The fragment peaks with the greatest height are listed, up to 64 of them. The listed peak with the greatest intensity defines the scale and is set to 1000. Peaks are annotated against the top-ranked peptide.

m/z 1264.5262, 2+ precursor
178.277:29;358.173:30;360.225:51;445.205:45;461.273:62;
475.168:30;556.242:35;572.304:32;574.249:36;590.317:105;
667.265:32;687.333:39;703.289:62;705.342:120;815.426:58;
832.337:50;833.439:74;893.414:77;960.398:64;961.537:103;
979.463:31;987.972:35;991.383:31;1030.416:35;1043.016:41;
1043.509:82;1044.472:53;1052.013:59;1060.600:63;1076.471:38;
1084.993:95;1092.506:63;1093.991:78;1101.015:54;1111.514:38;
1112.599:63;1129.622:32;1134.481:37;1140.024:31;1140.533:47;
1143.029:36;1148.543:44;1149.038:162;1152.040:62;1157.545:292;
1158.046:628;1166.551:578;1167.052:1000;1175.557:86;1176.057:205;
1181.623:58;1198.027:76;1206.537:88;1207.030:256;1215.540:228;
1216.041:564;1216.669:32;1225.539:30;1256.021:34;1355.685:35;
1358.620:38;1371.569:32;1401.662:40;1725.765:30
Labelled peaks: 360.23 is y3+, 461.27 is y4+, 590.32 is y5+, 705.34 is y6+, 833.44 is y7+, 961.54 is y8+, 1060.60 is y9+, 1401.66 is y12+, 358.17 is b3+, 445.21 is b4+, 574.25 is b5+, 703.29 is b6+, 832.34 is b7+, 960.40 is b8+, 572.30 is y5-H2O+, 687.33 is y6-H2O+, 815.43 is y7-H2O+, 1129.62 is y10-H3PO4+, 1216.67 is y11-H3PO4+, 1101.02 is y19-H3PO4++, 556.24 is b5-H2O+, 1215.54 is p-H3PO4++, 1256.02 is p-NH3++, 475.17 is int SEEE, 1216.04 is p-H3PO4++ iso1
Call: NDKSEEEQS[Phospho]SSS[Phospho]VKKDETNVK
Certainty: low, 45%
Other contenders: NDKSEEEQS[Phospho]SS[Phospho]SVKKDETNVK, very low, 15%; NDKSEEEQSS[Phospho]SS[Phospho]VKKDETNVK, very low, 10%; NDKSEEEQS[Phospho]S[Phospho]SSVKKDETNVK, very low, 10%
Too few site-determining ions to place the modification firmly.
Observed mass: 2527.038 Da

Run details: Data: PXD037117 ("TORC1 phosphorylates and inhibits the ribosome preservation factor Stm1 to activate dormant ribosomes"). The study's record names Saccharomyces cerevisiae and Homo sapiens. Conditions of this sample: extract: phosphopeptides (Fe(III)-IMAC enrichment). Measurements were performed with Orbitrap Fusion Lumos as the instrument.